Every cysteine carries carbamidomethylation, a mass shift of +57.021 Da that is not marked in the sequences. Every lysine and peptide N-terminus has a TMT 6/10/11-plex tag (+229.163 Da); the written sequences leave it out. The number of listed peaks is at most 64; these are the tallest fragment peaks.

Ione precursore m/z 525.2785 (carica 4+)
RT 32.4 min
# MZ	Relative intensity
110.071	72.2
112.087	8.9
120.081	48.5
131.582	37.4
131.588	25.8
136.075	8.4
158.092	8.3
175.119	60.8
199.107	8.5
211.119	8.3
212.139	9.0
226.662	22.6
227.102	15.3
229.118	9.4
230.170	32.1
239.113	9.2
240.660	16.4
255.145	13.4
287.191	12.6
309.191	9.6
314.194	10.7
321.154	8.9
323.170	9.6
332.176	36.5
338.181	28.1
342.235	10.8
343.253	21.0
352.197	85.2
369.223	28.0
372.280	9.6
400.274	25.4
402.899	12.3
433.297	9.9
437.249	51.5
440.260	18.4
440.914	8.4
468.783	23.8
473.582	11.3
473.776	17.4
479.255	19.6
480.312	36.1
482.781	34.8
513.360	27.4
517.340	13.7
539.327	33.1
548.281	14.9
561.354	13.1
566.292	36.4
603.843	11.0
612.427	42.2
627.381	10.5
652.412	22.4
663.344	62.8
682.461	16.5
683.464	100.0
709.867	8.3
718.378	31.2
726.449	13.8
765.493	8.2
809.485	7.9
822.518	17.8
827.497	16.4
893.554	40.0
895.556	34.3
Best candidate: LHFVTHLENDPEVYR
Confidence in the match: 99%
PTMs: only the fixed ones
Formula: C93[13C]4H145N24[15N]O27
Theoretical neutral mass: 2097.0846 Da
Explained intensity: 61%
Bonds covered: 14 of 14
Source protein: Glycosyltransferase family 1 protein (DQK91_05445, A0A6P1ZP45)
Precursor neutral mass: 2097.085 Da
Order not shown by the fragments: none
Peaks accounted for: H immonium (110.071), R-NH3 immonium (112.087), F immonium (120.081), Y immonium (136.075), y1-NH3 (158.092), y1 (175.119), int(PE-CO) (199.107), int(TH-CO) (211.119), int(PE) (227.102), int(EV) (229.118), intact tag (230.170), int(TH) (239.113), b2++ (240.660), b3++ (314.194), y2-NH3 (321.154), y5-H2O++ (323.170), y5++ (332.176), y2 (338.181), b1 (343.253), int(THL) (352.197), b8+++ (402.899), y3 (437.249), b9+++ (440.914), b6-H2O++ (473.776), b10+++ (479.255), b2 (480.312), b6++ (482.781), b7++ (539.327), y4-H2O (548.281), y4 (566.292), b8++ (603.843), b3 (627.381), y5 (663.344), b10-NH3++ (709.867), b10++ (718.378), b4 (726.449), b5-H2O (809.485), b5 (827.497)

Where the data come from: Organism(s): Oceanidesulfovibrio marinus. Sample conditions: run type: fraction series; strain: CS1; material: cells. The protease used was trypsin. Recorded with HCD fragmentation (instrument: Q Exactive Plus).